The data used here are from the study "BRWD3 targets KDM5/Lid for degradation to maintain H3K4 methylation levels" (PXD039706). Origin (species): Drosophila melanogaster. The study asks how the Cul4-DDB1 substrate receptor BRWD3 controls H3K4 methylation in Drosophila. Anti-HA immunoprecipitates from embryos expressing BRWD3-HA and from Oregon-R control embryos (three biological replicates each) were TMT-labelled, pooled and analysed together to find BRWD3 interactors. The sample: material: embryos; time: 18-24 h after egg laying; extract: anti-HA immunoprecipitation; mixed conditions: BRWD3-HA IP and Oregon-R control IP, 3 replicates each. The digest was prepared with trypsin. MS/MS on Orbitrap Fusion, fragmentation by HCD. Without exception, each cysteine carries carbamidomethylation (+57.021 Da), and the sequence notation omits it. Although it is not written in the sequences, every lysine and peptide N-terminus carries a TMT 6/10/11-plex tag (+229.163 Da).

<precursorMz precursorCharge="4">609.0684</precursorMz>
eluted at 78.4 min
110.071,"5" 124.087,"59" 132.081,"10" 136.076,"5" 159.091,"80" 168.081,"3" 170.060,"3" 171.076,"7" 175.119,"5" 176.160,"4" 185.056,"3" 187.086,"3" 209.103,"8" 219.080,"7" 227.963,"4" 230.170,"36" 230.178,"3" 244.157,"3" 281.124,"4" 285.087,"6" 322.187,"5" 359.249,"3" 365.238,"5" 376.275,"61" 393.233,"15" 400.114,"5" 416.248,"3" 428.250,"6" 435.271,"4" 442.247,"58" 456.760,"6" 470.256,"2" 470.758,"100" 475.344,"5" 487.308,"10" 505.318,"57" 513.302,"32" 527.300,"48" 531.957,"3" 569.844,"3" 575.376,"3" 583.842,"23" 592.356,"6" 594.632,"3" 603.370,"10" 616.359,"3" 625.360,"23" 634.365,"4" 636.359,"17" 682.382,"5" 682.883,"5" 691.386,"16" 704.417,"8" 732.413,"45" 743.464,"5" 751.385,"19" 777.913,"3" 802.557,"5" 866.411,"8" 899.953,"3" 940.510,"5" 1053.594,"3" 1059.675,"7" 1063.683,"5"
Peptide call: no reliable match